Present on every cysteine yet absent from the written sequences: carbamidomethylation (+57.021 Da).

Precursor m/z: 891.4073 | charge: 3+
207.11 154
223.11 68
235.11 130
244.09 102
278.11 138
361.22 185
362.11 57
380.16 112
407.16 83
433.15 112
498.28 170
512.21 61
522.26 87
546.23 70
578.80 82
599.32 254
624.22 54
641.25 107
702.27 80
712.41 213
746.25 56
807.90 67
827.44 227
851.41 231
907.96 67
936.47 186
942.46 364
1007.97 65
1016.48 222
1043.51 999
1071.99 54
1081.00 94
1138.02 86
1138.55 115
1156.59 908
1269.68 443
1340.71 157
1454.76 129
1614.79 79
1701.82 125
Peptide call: FSYNECGLSCNALLTDDITHSVR
Certainty: 99%
Alternatives: none
Intensity explained: 94%
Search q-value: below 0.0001
Order not shown by the fragments: F1-S2, S21-R23
Marked peaks:
m/z 361.22: y3
m/z 498.28: y4
m/z 599.32: y5
m/z 712.41: y6
m/z 827.44: y7
m/z 942.46: y8
m/z 1043.51: y9
m/z 522.26: y9++
m/z 1156.59: y10
m/z 578.80: y10++
m/z 1269.68: y11
m/z 1340.71: y12
m/z 1454.76: y13
m/z 1614.79: y14
m/z 807.90: y14++
m/z 1701.82: y15
m/z 851.41: y15++
m/z 907.96: y16++
m/z 936.47: y17++
m/z 1016.48: y18++
m/z 1081.00: y19++
m/z 1138.02: y20++
m/z 235.11: b2
m/z 512.21: b4
m/z 641.25: b5
m/z 1007.97: y18-NH3++
m/z 1071.99: y19-H2O++
m/z 380.16: b3-H2O
m/z 624.22: b5-NH3
m/z 207.11: a2
m/z 244.09: internal-NE
m/z 278.11: internal-YN
m/z 362.11: internal-SCN
m/z 407.16: internal-YNE
m/z 433.15: internal-SCNA

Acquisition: The sample was sourced from Drosophila melanogaster. Experimental condition: material: whole larvae lysate; extract: anti-Myc immunoprecipitation. Proteins were subjected to digestion with trypsin. The data come from Q Exactive.